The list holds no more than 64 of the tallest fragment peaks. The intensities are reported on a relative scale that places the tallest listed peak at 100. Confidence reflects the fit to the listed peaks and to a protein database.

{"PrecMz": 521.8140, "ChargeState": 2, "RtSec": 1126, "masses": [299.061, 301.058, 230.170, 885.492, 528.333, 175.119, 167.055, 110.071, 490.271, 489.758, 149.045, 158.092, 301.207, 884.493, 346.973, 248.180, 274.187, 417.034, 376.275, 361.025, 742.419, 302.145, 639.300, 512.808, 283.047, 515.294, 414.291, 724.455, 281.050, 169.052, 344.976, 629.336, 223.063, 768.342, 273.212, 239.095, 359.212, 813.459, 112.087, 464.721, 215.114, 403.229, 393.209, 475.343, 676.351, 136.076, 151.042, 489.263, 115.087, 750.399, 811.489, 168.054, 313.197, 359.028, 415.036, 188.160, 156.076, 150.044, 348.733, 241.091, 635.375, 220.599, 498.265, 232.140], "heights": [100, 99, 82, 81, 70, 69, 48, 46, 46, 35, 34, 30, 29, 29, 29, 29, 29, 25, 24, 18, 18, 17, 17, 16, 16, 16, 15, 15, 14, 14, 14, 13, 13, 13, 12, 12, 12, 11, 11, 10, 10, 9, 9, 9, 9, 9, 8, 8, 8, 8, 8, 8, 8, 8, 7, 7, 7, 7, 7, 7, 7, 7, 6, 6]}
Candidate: (tmt)-ALNPVSGR, firm, 99%
Modified residues: a TMT 6/10/11-plex tag on the N-terminus | Formula: C42[13C]4H80N13[15N]O13 | Calculated mass: 1041.6134 Da | Error: +0.1 ppm | Explained intensity: 31% | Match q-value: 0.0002 | Protein match: Translesion error-prone DNA polymerase V autoproteolytic subunit (umuD, A0ABX6NHY9) | Neutral mass: 1041.613 Da | Residues whose order the peaks leave open: P4-V5
Peak labels:
  175.119 y1
  232.140 y2
  515.294 y5
  629.336 y6
  742.419 y7
  301.207 b1
  414.291 b2
  528.333 b3
  724.455 b5
  811.489 b6
  158.092 y1-NH3
  215.114 y2-NH3
  302.145 y3-NH3
  498.265 y5-NH3
  273.212 a1
  512.808 parent-H2O²⁺
  112.087 R-NH3 immonium
  230.170 whole tag

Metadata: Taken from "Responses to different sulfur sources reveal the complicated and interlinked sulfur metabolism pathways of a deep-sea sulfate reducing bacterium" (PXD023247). Derived from Oceanidesulfovibrio marinus. The sample: run type: fraction series; strain: CS1; material: cells. Digest: trypsin. Instrument: Q Exactive Plus; fragmentation: HCD.